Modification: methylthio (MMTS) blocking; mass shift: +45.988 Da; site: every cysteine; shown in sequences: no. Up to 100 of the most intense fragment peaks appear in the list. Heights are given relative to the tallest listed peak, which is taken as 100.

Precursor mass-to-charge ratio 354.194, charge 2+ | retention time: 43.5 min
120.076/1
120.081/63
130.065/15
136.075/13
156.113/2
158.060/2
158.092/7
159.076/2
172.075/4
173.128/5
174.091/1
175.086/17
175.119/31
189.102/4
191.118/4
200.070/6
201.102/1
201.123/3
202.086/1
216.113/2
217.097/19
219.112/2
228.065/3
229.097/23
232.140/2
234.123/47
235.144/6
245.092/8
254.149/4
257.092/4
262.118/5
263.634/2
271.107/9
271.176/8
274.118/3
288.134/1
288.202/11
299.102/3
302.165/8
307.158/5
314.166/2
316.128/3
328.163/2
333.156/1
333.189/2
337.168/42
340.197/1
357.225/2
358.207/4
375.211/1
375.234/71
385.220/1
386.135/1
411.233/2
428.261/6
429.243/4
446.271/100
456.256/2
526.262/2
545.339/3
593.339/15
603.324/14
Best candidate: GGFASIR
Chance of being right: 99%
Lower-ranked matches: none close
Modifications: none; Elemental formula: C31H50N10O9; Monoisotopic mass: 706.3762 Da; Backbone bonds with an ion: 5 of 6; Order not fixed by the main ion series: none
Peak annotations:
175.12: y1
288.20: y2
375.23: y3
446.27: y4
593.34: y5
262.12: b3
333.16: b4
158.09: y1-NH3
271.18: y2-NH3
357.23: y3-H2O
358.21: y3-NH3
428.26: y4-H2O
429.24: y4-NH3
234.12: a3
159.08: internal-AS
173.13: internal-SI-CO
191.12: internal-FA-CO
201.12: internal-SI
219.11: internal-FA
120.08: immonium F

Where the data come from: Sampled organism(s): Marchantia polymorpha. The digesting enzyme was trypsin. Instrument and fragmentation method: Orbitrap Exploris 480, HCD.